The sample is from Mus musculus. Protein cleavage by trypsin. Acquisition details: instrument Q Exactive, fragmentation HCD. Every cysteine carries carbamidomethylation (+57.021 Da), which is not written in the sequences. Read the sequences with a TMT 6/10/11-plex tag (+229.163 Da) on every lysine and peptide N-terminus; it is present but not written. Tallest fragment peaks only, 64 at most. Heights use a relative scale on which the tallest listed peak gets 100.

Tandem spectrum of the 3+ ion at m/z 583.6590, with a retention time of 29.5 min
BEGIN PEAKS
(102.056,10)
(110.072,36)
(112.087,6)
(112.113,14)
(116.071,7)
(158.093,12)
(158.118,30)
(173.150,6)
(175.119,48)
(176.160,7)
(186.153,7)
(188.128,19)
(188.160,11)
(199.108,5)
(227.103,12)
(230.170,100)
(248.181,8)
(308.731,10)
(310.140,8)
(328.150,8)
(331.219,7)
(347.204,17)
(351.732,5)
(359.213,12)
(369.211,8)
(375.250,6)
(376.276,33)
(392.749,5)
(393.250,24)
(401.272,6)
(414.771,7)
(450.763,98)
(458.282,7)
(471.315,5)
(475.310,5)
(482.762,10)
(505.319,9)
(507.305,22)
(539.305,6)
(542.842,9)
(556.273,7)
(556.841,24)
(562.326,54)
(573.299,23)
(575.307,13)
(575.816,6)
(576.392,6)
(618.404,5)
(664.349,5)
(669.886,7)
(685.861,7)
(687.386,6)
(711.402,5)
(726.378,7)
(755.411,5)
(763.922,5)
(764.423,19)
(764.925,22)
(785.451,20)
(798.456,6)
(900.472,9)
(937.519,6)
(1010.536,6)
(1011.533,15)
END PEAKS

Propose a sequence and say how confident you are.
1. M(ox)KDDLVPETAR, near certain

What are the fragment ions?
Imm-E = 102.056, Imm-R-NH3 = 112.087, y(1)-NH3 = 158.093, y(1) = 175.119, intact tag = 230.170, y(3) = 347.204, b(4)^2 = 482.762, b(5)^2 = 539.305, y(5)-NH3 = 556.273, precursor-CH4SO^3 = 562.326, y(5) = 573.299, y(7) = 785.451, y(8) = 900.472

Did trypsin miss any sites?
1 (after K2).